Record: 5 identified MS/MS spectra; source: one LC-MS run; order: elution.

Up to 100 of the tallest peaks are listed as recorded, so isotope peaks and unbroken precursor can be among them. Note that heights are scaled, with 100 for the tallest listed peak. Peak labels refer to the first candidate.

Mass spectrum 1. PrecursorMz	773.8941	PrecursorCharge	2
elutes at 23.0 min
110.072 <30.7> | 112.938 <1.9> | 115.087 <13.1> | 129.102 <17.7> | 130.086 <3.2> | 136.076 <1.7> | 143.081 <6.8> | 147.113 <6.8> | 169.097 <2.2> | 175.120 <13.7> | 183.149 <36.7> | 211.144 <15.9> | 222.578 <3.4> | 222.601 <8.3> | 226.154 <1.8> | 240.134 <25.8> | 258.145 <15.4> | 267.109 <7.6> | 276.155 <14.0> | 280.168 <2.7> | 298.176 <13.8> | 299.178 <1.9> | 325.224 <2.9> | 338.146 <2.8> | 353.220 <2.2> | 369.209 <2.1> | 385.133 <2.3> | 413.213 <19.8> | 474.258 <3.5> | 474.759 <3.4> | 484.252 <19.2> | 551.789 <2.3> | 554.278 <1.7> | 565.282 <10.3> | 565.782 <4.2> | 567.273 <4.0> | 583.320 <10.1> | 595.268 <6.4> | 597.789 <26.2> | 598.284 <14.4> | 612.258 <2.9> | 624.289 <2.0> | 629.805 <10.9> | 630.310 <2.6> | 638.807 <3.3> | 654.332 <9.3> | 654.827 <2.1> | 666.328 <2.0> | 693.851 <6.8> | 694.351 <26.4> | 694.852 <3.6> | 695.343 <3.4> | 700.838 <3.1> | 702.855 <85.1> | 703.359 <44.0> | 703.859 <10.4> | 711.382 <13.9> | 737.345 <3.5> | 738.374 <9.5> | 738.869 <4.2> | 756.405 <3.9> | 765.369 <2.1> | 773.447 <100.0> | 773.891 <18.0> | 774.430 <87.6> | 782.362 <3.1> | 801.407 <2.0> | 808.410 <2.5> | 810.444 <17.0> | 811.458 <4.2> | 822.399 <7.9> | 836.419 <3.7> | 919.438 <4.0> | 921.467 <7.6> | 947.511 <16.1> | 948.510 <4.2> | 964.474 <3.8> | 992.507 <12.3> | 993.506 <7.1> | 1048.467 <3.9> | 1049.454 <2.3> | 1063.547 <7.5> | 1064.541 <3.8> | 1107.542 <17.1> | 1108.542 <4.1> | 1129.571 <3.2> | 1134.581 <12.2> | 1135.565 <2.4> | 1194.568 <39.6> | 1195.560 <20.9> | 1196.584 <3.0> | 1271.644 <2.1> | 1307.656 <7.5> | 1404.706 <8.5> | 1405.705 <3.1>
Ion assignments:
147.113	y1 +K
276.155	y2 +E
413.213	y3 +H
484.252	y4 +A
583.320	y5 +V
711.382	y6 +Q
810.444	y7 +V
947.511	y8 +H
474.258	y8++
1107.542	y9 +C(cam)
554.278	y9++
1194.568	y10 +S
597.789	y10++
1307.656	y11 +I
654.332	y11++
1404.706	y12 +P
702.855	y12++
738.374	y13++ +A
143.081	b2 +AA
240.134	b3 +P
353.220	b4 +I
737.345	b7 +SC(cam)H
836.419	b8 +V
964.474	b9 +Q
1063.547	b10 +V
1134.581	b11 +A
1271.644	b12 +H
700.838	b13++ +E
129.102	y1-H2O
130.086	y1-NH3
258.145	y2-H2O
694.351	y6-NH3
693.851	y12-H2O++
115.087	a2
325.224	a4
808.410	a8
765.369	precursor-NH3++
773.891	precursor++
169.097	internal-AP
183.149	internal-PI-CO
211.144	internal-PI
267.109	internal-HE
280.168	internal-PIS-H2O
298.176	internal-PIS
338.146	internal-AHE
385.133	internal-SC(cam)H
595.268	internal-PISC(cam)H
110.072	H immonium
299.178	internal-PIS isotope
474.759	y8++ isotope
598.284	y10++ isotope
654.827	y11++ isotope
703.359	y12++ isotope
703.859	y12++ 2nd isotope
948.510	y8 isotope
1108.542	y9 isotope
1405.705	y12 isotope
Candidate: AAPISC(cam)HVQVAHEK, confident, 99%
Chemical formula: C66H107N21O20S
Bond coverage: 13 of 13
From protein: Glucokinase regulatory protein (GCKR, Q14397)
Neutral mass: 1545.774 Da

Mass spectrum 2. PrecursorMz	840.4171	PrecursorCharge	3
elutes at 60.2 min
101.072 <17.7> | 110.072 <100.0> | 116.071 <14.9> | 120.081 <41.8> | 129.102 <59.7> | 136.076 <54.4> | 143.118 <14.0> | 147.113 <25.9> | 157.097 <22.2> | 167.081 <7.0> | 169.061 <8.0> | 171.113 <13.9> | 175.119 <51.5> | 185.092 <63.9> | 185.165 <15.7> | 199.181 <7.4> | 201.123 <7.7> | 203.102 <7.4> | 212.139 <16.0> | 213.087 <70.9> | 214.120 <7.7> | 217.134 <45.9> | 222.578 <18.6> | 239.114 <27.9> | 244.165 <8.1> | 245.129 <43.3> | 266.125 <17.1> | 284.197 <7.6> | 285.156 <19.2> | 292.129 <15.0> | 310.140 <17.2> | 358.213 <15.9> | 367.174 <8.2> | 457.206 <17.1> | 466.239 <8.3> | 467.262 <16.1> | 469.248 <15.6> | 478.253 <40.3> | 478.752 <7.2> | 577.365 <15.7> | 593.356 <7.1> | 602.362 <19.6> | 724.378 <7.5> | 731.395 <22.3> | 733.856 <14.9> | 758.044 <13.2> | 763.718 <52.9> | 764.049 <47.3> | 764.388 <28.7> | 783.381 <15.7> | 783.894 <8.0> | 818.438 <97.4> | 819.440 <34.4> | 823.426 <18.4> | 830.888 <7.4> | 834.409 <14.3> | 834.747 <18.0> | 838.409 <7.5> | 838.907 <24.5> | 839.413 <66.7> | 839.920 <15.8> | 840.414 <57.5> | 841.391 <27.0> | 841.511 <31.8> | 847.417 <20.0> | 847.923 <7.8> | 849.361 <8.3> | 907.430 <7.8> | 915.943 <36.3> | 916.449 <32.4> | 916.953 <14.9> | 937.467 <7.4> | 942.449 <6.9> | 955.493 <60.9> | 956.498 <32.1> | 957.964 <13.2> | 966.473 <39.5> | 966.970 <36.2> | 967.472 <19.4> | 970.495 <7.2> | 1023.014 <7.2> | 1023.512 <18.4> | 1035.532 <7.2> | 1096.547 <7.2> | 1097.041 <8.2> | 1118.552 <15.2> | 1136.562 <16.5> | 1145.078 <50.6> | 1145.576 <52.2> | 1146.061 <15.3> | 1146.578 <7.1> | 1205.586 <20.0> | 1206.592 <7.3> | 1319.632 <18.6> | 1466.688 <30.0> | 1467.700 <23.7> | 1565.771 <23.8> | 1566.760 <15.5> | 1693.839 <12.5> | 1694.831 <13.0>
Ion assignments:
175.119	y1 +R
602.362	y5
731.395	y6 +E
818.438	y7 +S
955.493	y8 +H
478.253	y8++
1118.552	y9 +Y
1205.586	y10 +S
1319.632	y11 +N
1466.688	y12 +F
733.856	y12++
1565.771	y13 +V
783.381	y13++
1693.839	y14 +Q
847.417	y14++
915.943	y15++ +H
966.473	y16++ +T
1023.014	y17++ +L
1096.547	y18++ +F
1145.078	y19++ +P
763.718	y19+++
937.467	y8-H2O
469.248	y8-H2O++
838.409	y14-H2O++
907.430	y15-NH3++
957.964	y16-NH3++
1136.562	y19-NH3++
213.087	b2-H2O
310.140	b3-H2O
457.206	b4-H2O
1035.532	b9-H2O
116.071	a1
203.102	a2
834.409	precursor-H2O+++
840.414	precursor+++
157.097	internal-SP-CO
167.081	internal-SP-H2O
185.092	internal-SP
217.134	internal-PF-CO
239.114	internal-TH
245.129	internal-PF
266.125	internal-HQ
358.213	internal-PFL
367.174	internal-THQ
466.239	internal-THQV
724.378	internal-PFLTHQ
101.072	Q immonium
110.072	H immonium
120.081	F immonium
136.076	Y immonium
478.752	y8++ isotope
764.049	y19+++ isotope
764.388	y19+++ 2nd isotope
819.440	y7 isotope
834.747	precursor-H2O+++ isotope
847.923	y14++ isotope
916.449	y15++ isotope
916.953	y15++ 2nd isotope
956.498	y8 isotope
966.970	y16++ isotope
967.472	y16++ 2nd isotope
1097.041	y18++ isotope
1145.576	y19++ isotope
1206.592	y10 isotope
1467.700	y12 isotope
1694.831	y14 isotope
Candidate: (ac)-TSPFLTHQVFNSYHSETNIVR, confident, 99%
Chemical formula: C113H167N31O35
Bond coverage: 16 of 20
From protein: Glycine dehydrogenase (decarboxylating), mitochondrial (GLDC, P23378)
Neutral mass: 2518.229 Da

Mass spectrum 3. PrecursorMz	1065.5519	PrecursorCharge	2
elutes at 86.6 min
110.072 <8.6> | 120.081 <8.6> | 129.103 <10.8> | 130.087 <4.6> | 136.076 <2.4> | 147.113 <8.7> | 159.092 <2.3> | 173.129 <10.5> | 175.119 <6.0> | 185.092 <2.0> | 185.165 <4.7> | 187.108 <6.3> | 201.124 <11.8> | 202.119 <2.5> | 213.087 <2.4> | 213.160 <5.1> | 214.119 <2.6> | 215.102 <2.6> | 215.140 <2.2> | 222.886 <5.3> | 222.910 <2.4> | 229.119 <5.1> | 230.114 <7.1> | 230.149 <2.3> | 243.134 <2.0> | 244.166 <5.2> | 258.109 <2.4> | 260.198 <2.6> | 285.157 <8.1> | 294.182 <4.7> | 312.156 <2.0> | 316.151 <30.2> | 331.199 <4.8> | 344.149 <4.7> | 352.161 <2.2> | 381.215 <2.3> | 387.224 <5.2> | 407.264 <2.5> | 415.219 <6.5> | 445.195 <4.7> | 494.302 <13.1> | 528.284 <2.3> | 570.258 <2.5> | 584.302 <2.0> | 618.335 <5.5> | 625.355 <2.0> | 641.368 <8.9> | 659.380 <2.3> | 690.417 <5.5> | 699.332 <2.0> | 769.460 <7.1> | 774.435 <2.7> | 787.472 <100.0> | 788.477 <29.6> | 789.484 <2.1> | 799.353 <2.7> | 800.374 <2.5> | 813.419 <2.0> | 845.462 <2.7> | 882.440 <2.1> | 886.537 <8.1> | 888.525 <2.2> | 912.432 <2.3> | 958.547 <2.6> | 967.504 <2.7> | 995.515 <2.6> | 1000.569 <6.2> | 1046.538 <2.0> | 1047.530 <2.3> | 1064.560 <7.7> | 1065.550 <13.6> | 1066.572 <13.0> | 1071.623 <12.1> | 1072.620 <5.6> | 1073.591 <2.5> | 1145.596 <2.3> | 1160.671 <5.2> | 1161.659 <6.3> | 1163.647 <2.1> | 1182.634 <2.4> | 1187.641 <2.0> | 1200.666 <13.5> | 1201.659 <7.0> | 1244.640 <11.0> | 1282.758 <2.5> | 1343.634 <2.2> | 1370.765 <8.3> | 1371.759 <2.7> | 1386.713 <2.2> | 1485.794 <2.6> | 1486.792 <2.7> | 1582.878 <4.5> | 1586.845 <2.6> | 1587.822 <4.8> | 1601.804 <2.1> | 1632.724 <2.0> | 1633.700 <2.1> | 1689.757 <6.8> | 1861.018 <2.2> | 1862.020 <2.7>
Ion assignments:
147.113	y1 +K
260.198	y2 +L
407.264	y3 +F
494.302	y4 +S
690.417	y6 +PV
787.472	y7 +P
886.537	y8 +V
1071.623	y10 +AN
1200.666	y11 +E
1370.765	y13 +GL
1485.794	y14 +D
1586.845	y15 +T
201.124	b2 +SL
316.151	b3 +D
415.219	b4 +V
1343.634	b13
129.103	y1-H2O
130.087	y1-NH3
769.460	y7-H2O
799.353	b8-H2O
912.432	b9-H2O
173.129	a2
387.224	a4
1065.550	precursor++
187.108	internal-VS
214.119	internal-NV
215.102	internal-DV
215.140	internal-LE-CO
229.119	internal-LD
243.134	internal-LE
285.157	internal-ANV
294.182	internal-VPP
381.215	internal-PPVS
445.195	internal-DVET
528.284	internal-PPVSF
641.368	internal-PPVSFL
120.081	F immonium
788.477	y7 isotope
789.484	y7 2nd isotope
1072.620	y10 isotope
1371.759	y13 isotope
1486.792	y14 isotope
Candidate: SLDVETDGLEANVPPVSFLK, confident, 99%
Chemical formula: C95H152N22O33
Bond coverage: 15 of 19
From protein: Phosphatidylcholine translocator ABCB4 (ABCB4, P21439)
Neutral mass: 2129.089 Da

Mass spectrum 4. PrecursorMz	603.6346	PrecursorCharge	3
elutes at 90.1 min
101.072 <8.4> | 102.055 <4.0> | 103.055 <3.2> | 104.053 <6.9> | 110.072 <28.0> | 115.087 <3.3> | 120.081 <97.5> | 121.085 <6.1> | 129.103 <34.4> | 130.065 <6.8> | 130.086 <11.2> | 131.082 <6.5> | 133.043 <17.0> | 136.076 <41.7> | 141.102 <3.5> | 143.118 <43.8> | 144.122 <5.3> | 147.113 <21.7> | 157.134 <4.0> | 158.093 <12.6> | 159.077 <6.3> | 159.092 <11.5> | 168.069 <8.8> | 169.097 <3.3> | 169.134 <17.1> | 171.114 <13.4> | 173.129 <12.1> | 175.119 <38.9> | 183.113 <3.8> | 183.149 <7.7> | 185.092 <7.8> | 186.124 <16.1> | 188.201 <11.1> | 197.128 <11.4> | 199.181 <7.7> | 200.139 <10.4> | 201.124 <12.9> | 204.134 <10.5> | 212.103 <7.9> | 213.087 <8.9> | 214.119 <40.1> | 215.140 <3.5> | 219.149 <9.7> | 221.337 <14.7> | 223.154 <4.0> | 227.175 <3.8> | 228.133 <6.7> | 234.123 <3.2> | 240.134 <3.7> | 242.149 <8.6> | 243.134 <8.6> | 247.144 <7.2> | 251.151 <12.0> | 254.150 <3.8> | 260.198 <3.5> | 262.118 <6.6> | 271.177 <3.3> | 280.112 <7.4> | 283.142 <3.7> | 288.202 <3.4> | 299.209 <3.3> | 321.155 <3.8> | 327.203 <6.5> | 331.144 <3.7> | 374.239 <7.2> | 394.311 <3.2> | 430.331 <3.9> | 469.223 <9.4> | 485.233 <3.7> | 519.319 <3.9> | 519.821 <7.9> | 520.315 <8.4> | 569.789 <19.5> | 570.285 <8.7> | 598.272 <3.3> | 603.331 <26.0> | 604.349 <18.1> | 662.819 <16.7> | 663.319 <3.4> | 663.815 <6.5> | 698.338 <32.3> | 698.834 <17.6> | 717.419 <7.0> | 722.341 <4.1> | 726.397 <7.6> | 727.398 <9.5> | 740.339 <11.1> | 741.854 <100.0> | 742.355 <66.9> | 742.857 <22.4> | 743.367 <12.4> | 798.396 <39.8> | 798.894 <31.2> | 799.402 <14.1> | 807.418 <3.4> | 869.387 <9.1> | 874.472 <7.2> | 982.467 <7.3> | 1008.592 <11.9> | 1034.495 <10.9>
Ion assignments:
175.119	y1 +R
469.223	y3 +MY
598.272	y4 +E
740.339	y6 +AA
869.387	y7 +E
982.467	y8 +L
569.789	y9++ +R
662.819	y11++ +AD
698.338	y12++ +A
741.854	y13++ +S
798.396	y14++ +I
214.119	b2 +(carb)-GI
327.203	b3 +I
158.093	y1-NH3
321.155	y2-NH3
186.124	a2
299.209	a3
102.055	E immonium
104.053	M immonium
136.076	Y immonium
663.319	y11++ isotope
698.834	y12++ isotope
742.355	y13++ isotope
742.857	y13++ 2nd isotope
798.894	y14++ isotope
799.402	y14++ 2nd isotope
Candidate: (carb)-GIISAADRLEAAEMYR, confident, 99%
Chemical formula: C76H125N23O26S
Bond coverage: 11 of 15
From protein: Uridine 5'-monophosphate synthase (UMPS, P11172)
Neutral mass: 1807.882 Da

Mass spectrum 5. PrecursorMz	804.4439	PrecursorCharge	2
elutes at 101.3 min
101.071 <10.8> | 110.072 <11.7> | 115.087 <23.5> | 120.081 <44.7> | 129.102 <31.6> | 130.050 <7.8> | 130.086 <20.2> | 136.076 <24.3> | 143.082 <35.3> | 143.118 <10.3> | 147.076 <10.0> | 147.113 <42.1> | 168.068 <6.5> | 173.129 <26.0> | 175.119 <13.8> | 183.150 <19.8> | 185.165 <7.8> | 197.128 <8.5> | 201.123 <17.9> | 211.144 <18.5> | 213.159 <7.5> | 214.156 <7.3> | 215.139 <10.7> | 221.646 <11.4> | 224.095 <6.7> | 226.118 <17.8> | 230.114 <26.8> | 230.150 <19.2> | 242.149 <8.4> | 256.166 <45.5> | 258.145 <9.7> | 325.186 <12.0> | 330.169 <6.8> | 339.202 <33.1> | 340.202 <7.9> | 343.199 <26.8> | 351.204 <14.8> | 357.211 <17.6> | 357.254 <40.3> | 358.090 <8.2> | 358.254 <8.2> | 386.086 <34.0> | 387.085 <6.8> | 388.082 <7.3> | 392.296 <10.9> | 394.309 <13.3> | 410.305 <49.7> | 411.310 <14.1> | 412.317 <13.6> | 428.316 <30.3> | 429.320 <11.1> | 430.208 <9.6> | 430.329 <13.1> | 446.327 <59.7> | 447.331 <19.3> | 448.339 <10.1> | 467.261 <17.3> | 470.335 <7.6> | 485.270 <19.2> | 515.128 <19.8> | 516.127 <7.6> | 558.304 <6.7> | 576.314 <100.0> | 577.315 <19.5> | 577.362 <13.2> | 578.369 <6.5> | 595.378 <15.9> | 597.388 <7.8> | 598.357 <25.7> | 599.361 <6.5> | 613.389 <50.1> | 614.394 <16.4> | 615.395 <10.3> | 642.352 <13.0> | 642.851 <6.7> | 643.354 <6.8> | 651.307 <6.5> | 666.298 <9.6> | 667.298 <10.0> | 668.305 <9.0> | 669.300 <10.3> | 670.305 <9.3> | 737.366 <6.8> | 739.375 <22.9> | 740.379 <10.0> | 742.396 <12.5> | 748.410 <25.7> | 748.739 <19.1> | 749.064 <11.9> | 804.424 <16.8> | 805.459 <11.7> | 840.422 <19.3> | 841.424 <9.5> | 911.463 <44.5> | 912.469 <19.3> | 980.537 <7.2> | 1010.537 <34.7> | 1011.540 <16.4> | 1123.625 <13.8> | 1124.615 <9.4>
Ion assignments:
147.113	y1 +K
351.204	y3 +GF
576.314	y5 +PQ
739.375	y6 +Y
840.422	y7 +T
911.463	y8 +A
1010.537	y9 +V
1123.625	y10 +L
143.082	b1 +(carb)-V
256.166	b2 +L
357.211	b3 +T
485.270	b4 +Q
598.357	b5 +L
129.102	y1-H2O
130.086	y1-NH3
339.202	b3-H2O
467.261	b4-H2O
115.087	a1
325.186	internal-LTQ-H2O
343.199	internal-LTQ
430.208	internal-PQGF
101.071	Q immonium
120.081	F immonium
136.076	Y immonium
340.202	b3-H2O isotope
577.315	y5 isotope
599.361	b5 isotope
740.379	y6 isotope
841.424	y7 isotope
912.469	y8 isotope
1011.540	y9 isotope
Candidate: (carb)-VLTQLVATYPQGFK, confident, 99%
Chemical formula: C75H118N18O21
Bond coverage: 11 of 13
From protein: Cytochrome P450 4F2 (CYP4F2, P78329)
Neutral mass: 1606.873 Da

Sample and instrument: The sample analysed here came from Homo sapiens. Experimental condition: material: liver tissue; method: LC-MS/MS, Q Exactive HF. Proteolytic enzyme: trypsin. The spectra were recorded with HCD fragmentation.